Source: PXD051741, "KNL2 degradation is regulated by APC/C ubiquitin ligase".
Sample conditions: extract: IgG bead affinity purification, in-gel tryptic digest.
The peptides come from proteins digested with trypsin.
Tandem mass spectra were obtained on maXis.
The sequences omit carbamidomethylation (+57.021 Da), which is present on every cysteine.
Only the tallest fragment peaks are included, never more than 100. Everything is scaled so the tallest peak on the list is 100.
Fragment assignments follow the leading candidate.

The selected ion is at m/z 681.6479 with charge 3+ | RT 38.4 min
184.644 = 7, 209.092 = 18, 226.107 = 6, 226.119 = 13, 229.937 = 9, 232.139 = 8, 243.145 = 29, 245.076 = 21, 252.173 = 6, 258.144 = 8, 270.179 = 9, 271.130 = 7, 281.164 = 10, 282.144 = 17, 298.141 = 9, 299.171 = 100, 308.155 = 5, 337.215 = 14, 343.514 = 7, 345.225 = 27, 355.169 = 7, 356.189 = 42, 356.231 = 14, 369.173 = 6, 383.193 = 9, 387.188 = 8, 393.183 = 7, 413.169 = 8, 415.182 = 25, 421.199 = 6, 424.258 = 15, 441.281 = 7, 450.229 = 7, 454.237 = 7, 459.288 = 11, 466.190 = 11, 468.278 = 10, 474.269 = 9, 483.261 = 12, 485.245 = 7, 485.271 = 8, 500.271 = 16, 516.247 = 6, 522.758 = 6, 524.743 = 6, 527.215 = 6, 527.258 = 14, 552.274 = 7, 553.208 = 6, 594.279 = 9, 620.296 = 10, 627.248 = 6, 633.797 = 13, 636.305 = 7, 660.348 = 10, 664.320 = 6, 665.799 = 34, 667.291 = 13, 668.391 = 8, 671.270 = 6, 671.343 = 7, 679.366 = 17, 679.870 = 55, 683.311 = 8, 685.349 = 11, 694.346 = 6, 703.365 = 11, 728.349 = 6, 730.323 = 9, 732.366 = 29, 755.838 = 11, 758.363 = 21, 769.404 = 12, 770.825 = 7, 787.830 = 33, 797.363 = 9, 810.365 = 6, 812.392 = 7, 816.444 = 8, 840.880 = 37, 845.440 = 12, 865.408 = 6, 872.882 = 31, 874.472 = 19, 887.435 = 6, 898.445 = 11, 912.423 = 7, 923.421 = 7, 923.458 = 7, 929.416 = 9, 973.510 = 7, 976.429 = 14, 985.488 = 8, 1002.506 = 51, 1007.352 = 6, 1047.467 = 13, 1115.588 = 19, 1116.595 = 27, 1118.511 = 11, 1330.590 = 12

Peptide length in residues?
Peptide length = 19 residues.

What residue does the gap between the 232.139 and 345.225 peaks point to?
The interval measures 113.086 and matches leucine or isoleucine (L/I), residue mass 113.084.

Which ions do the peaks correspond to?
232.14 -> y2 +GR | 345.23 -> y3 +I | 474.27 -> y4 +E | 758.36 -> y6 +HM[Oxidation] | 976.43 -> y8 +AM[Oxidation] | 1047.47 -> y9 +A | 1118.51 -> y10 +A | 1330.59 -> y12 +PD | 665.80 -> y12^2 | 730.32 -> y13^2 +E | 787.83 -> y14^2 +D | 872.88 -> y16^2 +GI | 929.42 -> y17^2 +L | 299.17 -> b3 +NAL | 356.19 -> b4 +G | 633.80 -> y12-CH4SO^2 | 755.84 -> y14-CH4SO^2 | 840.88 -> y16-CH4SO^2 | 281.16 -> b3-H2O | 282.14 -> b3-NH3 | 413.17 -> int(EPDA) | 415.18 -> int(GIDE)

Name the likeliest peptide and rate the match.
- NALGIDEPDAAAM[Oxidation]HM[Oxidation]EIGR 0.99

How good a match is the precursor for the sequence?
Compared with the calculated m/z (681.6472), the error amounts to +1.0 ppm.